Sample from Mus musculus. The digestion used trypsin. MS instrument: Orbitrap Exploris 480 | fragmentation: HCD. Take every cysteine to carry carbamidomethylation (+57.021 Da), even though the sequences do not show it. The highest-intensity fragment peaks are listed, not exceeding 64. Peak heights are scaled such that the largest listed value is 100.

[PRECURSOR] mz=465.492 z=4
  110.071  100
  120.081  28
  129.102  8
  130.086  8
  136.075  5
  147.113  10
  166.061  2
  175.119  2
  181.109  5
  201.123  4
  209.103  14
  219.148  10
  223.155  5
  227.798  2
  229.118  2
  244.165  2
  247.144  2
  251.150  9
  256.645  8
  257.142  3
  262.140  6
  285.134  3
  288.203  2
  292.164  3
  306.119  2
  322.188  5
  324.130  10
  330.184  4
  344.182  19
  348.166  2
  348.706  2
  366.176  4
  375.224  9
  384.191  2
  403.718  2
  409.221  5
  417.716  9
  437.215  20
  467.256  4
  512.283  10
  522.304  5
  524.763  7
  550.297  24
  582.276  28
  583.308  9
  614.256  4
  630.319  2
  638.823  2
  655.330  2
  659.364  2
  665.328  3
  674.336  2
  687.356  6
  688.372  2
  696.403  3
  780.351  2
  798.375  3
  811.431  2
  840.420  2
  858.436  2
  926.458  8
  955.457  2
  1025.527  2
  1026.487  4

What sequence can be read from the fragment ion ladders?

The precursor appears at m/z 465.492 with charge 4+; its neutral mass is 1857.939 Da.

y series, reading in from the C-terminus, initial value water plus a proton (19.018):
y1 147.113: +128.095 = K
y2 262.140: +115.027 = D
y3 375.224: +113.084 = L/I
y4 512.283: +137.059 = H
y6 696.403: +184.120 = a mass that would fit A + L/I
y7 811.431: +115.028 = D
y8 926.458: +115.027 = D
y9 1025.527: +99.069 = V
Spacing between the final y ion and MH+: 833.42 = an unresolved gap

The b series is read from the N-terminus and starts from a proton (1.007):
b2 209.103: +208.096 = a mass that would fit A + H
b3 324.130: +115.027 = D
b4 437.215: +113.085 = L/I
b5 550.297: +113.082 = L/I
b6 687.356: +137.059 = H

b 687.356 plus y 1025.527 differs from the neutral mass plus two protons by 147.07 = F

What the steps support is [208.096 Da]DLLHFVDD[184.120 Da]HLDK; they leave the rest open. L stands for leucine or isoleucine, which have the same mass.

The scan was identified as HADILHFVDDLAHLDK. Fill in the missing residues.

HA weighs 208.096, for the gap of 208.096.
LA weighs 184.121, for the gap of 184.120.
Total: 1857.937 Da calculated, 1857.939 Da from the precursor.

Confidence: confident, 99%
Labelled peaks: imm H (110.071), imm F (120.081), y1-H2O (129.102), y1-NH3 (130.086), y1 (147.113), a2 (181.109), int DI-CO (201.123), b2 (209.103), int FV-CO (219.148), int LH-CO (223.155), int DI (229.118), int FV (247.144), int LH (251.150), y4^2 (256.645), int HF-CO (257.142), y2 (262.140), int HF (285.134), y5^2 (292.164), b3-H2O (306.119), int LAH (322.188), b3 (324.130), b6^2 (344.182), y6^2 (348.706), int HLD (366.176), y3 (375.224), a4 (409.221), b7^2 (417.716), b4 (437.215), y4 (512.283), a5 (522.304), b9^2 (524.763), b5 (550.297), b10^2 (582.276), b11^2 (638.823), y11^2 (655.330), a6 (659.364), b12-H2O^2 (665.328), b12^2 (674.336), b6 (687.356), y6 (696.403), y7 (811.431), y8 (926.458), y9 (1025.527)